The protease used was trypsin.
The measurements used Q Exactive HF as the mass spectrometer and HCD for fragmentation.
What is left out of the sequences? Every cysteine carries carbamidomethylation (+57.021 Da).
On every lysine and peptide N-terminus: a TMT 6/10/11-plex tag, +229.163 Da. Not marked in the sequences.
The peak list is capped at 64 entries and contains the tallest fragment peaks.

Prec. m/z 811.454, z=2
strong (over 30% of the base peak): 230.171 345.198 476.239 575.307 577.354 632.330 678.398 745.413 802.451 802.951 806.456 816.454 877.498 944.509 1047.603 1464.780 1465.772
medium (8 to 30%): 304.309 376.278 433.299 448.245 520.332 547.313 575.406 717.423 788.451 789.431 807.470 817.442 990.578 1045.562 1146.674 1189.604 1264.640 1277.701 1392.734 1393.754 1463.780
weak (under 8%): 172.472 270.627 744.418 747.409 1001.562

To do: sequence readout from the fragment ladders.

The precursor, m/z 811.454 with charge state 2+, has neutral mass 1620.893 Da.

Start at 19.018 (water plus a proton) and follow the y series from the C-terminus:
y1 376.278: +357.260 = K(+229.16)
y2 433.299: +57.021 = G
y3 520.332: +87.033 = S
y4 577.354: +57.022 = G
y5 678.398: +101.044 = T
y6 806.456: +128.058 = Q
y7 877.498: +71.042 = A
y8 990.578: +113.080 = L/I
y9 1047.603: +57.025 = G
y10 1146.674: +99.071 = V
y11 1277.701: +131.027 = M
Taking the last y ion from MH+ leaves 344.20 = D with the terminal +229.16

b ladder, starting at 1.007 for a proton, read from the N-terminus:
b1 345.198: +344.191 = D with the terminal +229.16
b2 476.239: +131.041 = M
b3 575.307: +99.068 = V
b4 632.330: +57.023 = G
b5 745.413: +113.083 = L/I
b6 816.454: +71.041 = A
b7 944.509: +128.055 = Q
b8 1045.562: +101.053 = T
b10 1189.604: +144.042 = a gap, perhaps G + S
Between the last b ion and the whole peptide (MH+ - H2O): 414.29 = a gap, perhaps G + K(+229.16)

The peptide comes out as DMVGIAQTGSGK, calculated mass 1620.891 Da. The steps do not tell L from I, so the letters chosen there are not shown by the ladders.

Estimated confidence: 99%
Matched peaks: 1047.603 y9, 575.307 b3, 877.498 y7, 745.413 b5, 345.198 b1, 230.171 cleaved tag, 476.239 b2, 632.330 b4, 577.354 y4, 678.398 y5, 802.951 precursor-NH3²⁺, 816.454 b6, 806.456 y6, 944.509 b7, 802.451 precursor-H2O²⁺, 1146.674 y10, 1277.701 y11, 789.431 y6-NH3, 547.313 a3, 376.278 y1, 717.423 a5, 520.332 y3, 433.299 y2, 990.578 y8, 788.451 y6-H2O, 1045.562 b8, 448.245 a2, 1189.604 b10